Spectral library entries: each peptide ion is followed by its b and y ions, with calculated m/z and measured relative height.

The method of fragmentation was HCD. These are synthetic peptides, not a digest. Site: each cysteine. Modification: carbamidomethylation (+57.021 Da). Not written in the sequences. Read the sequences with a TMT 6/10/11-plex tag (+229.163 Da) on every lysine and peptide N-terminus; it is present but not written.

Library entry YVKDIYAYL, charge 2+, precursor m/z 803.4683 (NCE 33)
<peaks>
295.165 / 0.100 [y2]
393.234 / 0.080 [b1]
482.797 / 0.840 [b4(2+)]
492.302 / 0.040 [b2]
539.339 / 0.320 [b5(2+)]
620.871 / 0.670 [b6(2+)]
656.389 / 1.000 [b7(2+)]
737.921 / 0.440 [b8(2+)]
964.587 / 0.040 [b4]
1077.671 / 0.020 [b5]
1114.635 / 0.020 [y7]
1213.703 / 0.020 [y8]
1240.734 / 0.020 [b6]
1311.771 / 0.020 [b7]
</peaks>

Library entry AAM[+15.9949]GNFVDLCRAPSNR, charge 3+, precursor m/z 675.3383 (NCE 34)
<peaks>
175.119 / 0.220 [y1]
289.162 / 0.020 [y2]
301.207 / 0.090 [b1]
350.696 / 0.020 [y6(2+)]
372.244 / 0.080 [b2]
430.711 / 0.020 [y7(2+)]
473.247 / 0.130 [y4]
487.253 / 1.000 [y8(2+)]
519.280 / 0.030 [b3]
544.284 / 0.130 [y5]
544.767 / 0.030 [y9(2+)]
576.301 / 0.010 [b4]
667.835 / 0.020 [y11(2+)]
690.344 / 0.080 [b5]
740.866 / 0.040 [b11(2+)]
753.368 / 0.110 [y13(2+)]
776.384 / 0.010 [b12(2+)]
826.885 / 0.010 [y14(2+)]
837.413 / 0.040 [b6]
862.404 / 0.020 [y15(2+)]
925.448 / 0.040 [b15(2+)]
936.481 / 0.020 [b7]
973.500 / 0.020 [y8]
1051.508 / 0.060 [b8]
</peaks>

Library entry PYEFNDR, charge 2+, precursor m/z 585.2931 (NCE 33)
<peaks>
175.119 / 1.000 [y1]
290.146 / 0.030 [y2]
404.189 / 0.020 [y3]
490.286 / 0.100 [b2]
551.257 / 0.170 [y4]
619.329 / 0.290 [b3]
680.300 / 0.030 [y5]
766.397 / 0.070 [b4]
843.363 / 0.030 [y6]
880.440 / 0.050 [b5]
995.467 / 0.280 [b6]
</peaks>

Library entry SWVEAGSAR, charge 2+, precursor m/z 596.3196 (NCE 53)
<peaks>
175.119 / 0.970 [y1]
246.156 / 0.160 [y2]
317.202 / 1.000 [b1]
333.188 / 0.060 [y3]
390.210 / 0.090 [y4]
461.247 / 0.310 [y5]
503.282 / 0.680 [b2]
590.289 / 0.060 [y6]
602.350 / 0.360 [b3]
689.358 / 0.040 [y7]
731.393 / 0.240 [b4]
802.430 / 0.030 [b5]
859.451 / 0.030 [b6]
875.437 / 0.020 [y8]
</peaks>

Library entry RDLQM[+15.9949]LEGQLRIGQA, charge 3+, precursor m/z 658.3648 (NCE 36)
<peaks>
193.639 / 0.035 [b1(2+)]
218.114 / 0.059 [y2]
251.153 / 0.765 [b2(2+)]
275.135 / 0.082 [y3]
307.695 / 0.106 [b3(2+)]
371.724 / 0.482 [b4(2+)]
388.219 / 0.047 [y4]
421.746 / 0.024 [y8(2+)]
445.242 / 0.353 [b5(2+)]
501.298 / 0.118 [b2]
501.784 / 0.129 [b6(2+)]
544.320 / 0.200 [y5]
566.305 / 0.306 [b7(2+)]
594.816 / 0.059 [b8(2+)]
657.404 / 0.306 [y6]
658.845 / 0.294 [b9(2+)]
715.387 / 0.059 [b10(2+)]
742.441 / 0.106 [b4]
842.484 / 1.000 [y8]
878.490 / 0.094 [b13(2+)]
889.476 / 0.035 [b5]
971.527 / 0.600 [y9]
1084.611 / 0.247 [y10]
</peaks>

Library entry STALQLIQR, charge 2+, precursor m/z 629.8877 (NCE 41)
<peaks>
175.119 / 0.630 [y1]
303.178 / 0.130 [y2]
317.202 / 0.170 [b1]
416.262 / 0.070 [y3]
418.250 / 0.210 [b2]
489.287 / 0.750 [b3]
529.346 / 0.080 [y4]
602.371 / 0.720 [b4]
657.404 / 0.080 [y5]
730.430 / 1.000 [b5]
770.488 / 0.080 [y6]
841.525 / 0.110 [y7]
843.514 / 0.350 [b6]
942.573 / 0.100 [y8]
956.598 / 0.040 [b7]
</peaks>

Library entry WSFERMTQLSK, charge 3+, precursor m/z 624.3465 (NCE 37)
<peaks>
376.276 / 0.837 [y1]
416.250 / 0.349 [b1]
463.308 / 1.000 [y2]
468.250 / 0.349 [b5(2+)]
503.282 / 0.256 [b2]
546.823 / 0.372 [y7(2+)]
576.392 / 0.651 [y3]
611.345 / 0.163 [y8(2+)]
648.324 / 0.116 [b8(2+)]
650.350 / 0.302 [b3]
684.879 / 0.070 [y9(2+)]
704.450 / 0.279 [y4]
704.866 / 0.093 [b9(2+)]
728.395 / 0.442 [y10(2+)]
748.382 / 0.093 [b10(2+)]
779.393 / 0.256 [b4]
805.498 / 0.256 [y5]
936.539 / 0.186 [y6]
1092.640 / 0.116 [y7]
</peaks>

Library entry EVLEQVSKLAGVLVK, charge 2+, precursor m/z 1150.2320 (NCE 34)
<peaks>
359.213 / 0.200 [b1]
376.276 / 1.000 [y1]
458.281 / 0.270 [b2]
475.344 / 0.380 [y2]
571.365 / 0.200 [b3]
588.428 / 0.520 [y3]
643.452 / 0.050 [y8(2+)]
686.968 / 0.130 [y9(2+)]
687.497 / 0.110 [y4]
700.408 / 0.300 [b4]
736.502 / 0.050 [y10(2+)]
742.958 / 0.070 [b9(2+)]
744.518 / 0.430 [y5]
778.477 / 0.120 [b10(2+)]
800.532 / 0.220 [y11(2+)]
806.987 / 0.210 [b11(2+)]
815.555 / 0.370 [y6]
828.466 / 0.300 [b5]
856.522 / 0.370 [b12(2+)]
865.053 / 0.090 [y12(2+)]
913.064 / 0.480 [b13(2+)]
921.595 / 0.120 [y13(2+)]
927.535 / 0.260 [b6]
962.598 / 0.520 [b14(2+)]
971.129 / 0.260 [y14(2+)]
1014.567 / 0.070 [b7]
1285.897 / 0.040 [y8]
1371.825 / 0.100 [b8]
1372.929 / 0.160 [y9]
1471.998 / 0.050 [y10]
1484.909 / 0.120 [b9]
1555.946 / 0.080 [b10]
1600.056 / 0.060 [y11]
1712.036 / 0.070 [b12]
1825.120 / 0.040 [b13]
1924.188 / 0.050 [b14]
</peaks>

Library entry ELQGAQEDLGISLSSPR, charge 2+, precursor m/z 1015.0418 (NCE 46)
<peaks>
175.119 / 0.200 [y1]
272.172 / 0.220 [y2]
359.213 / 1.000 [b1]
446.236 / 0.050 [y4]
472.297 / 0.240 [b2]
559.320 / 0.030 [y5]
600.355 / 0.180 [b3]
646.352 / 0.030 [y6]
657.377 / 0.160 [b4]
728.414 / 0.100 [b5]
816.457 / 0.020 [y8]
856.473 / 0.040 [b6]
929.541 / 0.100 [y9]
985.515 / 0.010 [b7]
1044.568 / 0.020 [y10]
1100.542 / 0.070 [b8]
1270.648 / 0.020 [b10]
</peaks>

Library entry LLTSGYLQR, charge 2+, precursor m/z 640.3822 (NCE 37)
<peaks>
175.119 / 1.000 [y1]
303.178 / 0.071 [y2]
343.254 / 0.816 [b1]
416.262 / 0.051 [y3]
456.338 / 0.367 [b2]
557.386 / 0.184 [b3]
636.346 / 0.112 [y5]
644.418 / 0.112 [b4]
701.440 / 0.755 [b5]
723.378 / 0.184 [y6]
824.426 / 0.388 [y7]
864.503 / 0.847 [b6]
937.510 / 0.673 [y8]
977.587 / 0.337 [b7]
</peaks>